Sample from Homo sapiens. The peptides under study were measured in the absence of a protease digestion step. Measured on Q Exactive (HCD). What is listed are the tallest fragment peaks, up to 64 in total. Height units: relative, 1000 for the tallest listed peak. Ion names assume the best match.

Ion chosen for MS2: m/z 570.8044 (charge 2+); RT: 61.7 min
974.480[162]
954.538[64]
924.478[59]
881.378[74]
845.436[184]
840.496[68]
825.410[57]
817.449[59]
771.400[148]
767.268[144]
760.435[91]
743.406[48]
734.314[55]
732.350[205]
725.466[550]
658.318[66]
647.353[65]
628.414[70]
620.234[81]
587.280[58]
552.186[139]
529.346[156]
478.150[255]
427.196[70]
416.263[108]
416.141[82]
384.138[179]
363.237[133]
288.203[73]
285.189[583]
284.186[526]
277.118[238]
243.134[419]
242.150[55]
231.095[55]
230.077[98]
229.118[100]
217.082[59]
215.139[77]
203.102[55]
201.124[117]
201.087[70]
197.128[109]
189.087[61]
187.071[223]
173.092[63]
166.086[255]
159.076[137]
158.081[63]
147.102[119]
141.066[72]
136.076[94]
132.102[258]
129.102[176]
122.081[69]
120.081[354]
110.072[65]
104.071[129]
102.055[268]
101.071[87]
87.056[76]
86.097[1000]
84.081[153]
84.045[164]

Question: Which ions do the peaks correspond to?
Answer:
immonium E-H2O 84.05
immonium L/I 86.10
immonium N 87.06
immonium Q 101.07
immonium E 102.06
y1 132.10
a2 159.08
b2 187.07
y2 288.20
y6++ 363.24
b4 416.14
y3 416.26
y4 529.35
y5 628.41
y6 725.47
y7 840.50
y8 954.54

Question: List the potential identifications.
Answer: GENDPVLQRI (0.99)

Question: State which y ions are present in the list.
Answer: y1, y2, y3, y4, y5, y6, y7 and y8.